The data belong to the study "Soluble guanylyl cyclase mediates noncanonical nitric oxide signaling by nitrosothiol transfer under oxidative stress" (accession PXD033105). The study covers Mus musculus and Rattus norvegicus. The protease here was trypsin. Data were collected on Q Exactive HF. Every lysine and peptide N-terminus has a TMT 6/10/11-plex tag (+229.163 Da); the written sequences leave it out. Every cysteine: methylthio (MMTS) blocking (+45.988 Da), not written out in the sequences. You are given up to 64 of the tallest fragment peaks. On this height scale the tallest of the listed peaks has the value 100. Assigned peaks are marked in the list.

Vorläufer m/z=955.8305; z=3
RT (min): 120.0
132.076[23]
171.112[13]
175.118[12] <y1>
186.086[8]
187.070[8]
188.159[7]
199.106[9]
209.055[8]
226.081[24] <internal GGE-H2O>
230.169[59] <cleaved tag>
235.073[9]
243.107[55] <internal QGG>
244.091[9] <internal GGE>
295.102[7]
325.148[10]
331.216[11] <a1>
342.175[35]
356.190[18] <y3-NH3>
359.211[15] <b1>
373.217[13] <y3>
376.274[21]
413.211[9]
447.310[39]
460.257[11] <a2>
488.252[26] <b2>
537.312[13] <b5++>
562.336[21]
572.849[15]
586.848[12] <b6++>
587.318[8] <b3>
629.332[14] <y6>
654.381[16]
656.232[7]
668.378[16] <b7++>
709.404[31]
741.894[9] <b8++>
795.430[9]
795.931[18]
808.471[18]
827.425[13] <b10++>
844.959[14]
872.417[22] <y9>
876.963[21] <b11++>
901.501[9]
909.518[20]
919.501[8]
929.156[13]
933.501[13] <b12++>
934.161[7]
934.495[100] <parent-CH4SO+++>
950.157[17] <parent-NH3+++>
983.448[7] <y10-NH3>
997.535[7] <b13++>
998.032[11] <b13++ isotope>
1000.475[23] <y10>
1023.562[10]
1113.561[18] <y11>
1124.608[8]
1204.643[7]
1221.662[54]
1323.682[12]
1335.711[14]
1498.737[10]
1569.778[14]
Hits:
1) EEVKEVYM[Oxidation]GNVIQGGEGQAPTR [confident]
Molecular formula: C117[13C]8H203N31[15N]2O41S | Precursor mass error: -1.7 ppm | Backbone bonds with an ion: 14 of 21 | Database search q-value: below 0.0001